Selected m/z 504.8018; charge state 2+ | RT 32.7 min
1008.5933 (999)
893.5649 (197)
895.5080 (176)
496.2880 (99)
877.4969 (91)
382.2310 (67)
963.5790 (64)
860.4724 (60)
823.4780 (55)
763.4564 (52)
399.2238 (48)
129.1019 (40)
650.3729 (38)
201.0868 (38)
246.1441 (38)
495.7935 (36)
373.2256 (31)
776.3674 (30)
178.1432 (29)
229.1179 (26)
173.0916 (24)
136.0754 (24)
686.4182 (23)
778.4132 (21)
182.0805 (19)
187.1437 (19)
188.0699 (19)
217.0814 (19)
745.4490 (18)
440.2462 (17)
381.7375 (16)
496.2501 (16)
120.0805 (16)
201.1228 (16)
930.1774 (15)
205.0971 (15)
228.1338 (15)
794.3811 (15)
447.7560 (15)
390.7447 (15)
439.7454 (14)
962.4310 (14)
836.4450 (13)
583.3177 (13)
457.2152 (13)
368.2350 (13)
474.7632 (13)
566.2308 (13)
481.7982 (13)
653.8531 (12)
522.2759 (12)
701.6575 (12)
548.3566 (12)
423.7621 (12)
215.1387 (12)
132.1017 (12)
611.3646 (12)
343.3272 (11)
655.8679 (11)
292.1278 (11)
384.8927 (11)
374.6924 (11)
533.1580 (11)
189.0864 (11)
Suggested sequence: DLRHKLNL
Reliability: favoured, 75%
Not ruled out: DIKRHLNL [outside chance, 20%]
More than one peptide fits the precursor and some of the fragments.
Fragment annotation, assuming the first:
- y1, 132.1017
- a2, 201.1228
- y2-H2O, 228.1338
- b2, 229.1179
- y2, 246.1441
- b6-H2O++, 373.2256
- b6++, 382.2310
- y6++, 390.7447
- parent-H2O++, 495.7935
- parent-NH3++, 496.2880
- b4, 522.2759
- b5, 650.3729
- b6-H2O, 745.4490
- b6, 763.4564
- b7-NH3, 860.4724
- b7, 877.4969
- y7, 893.5649
- parent, 1008.5933

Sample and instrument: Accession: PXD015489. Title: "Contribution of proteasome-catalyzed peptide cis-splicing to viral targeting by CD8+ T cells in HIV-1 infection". The sample is from Homo sapiens. Sample details: strain: C8166; material: T cell line cells; treatment: HIV-1 IIIB infection; extract: HLA class I-bound peptides (W6/32 immunoprecipitation). Data were acquired on peptides that had not been treated with a protease. The measurements were made on Orbitrap Fusion Lumos.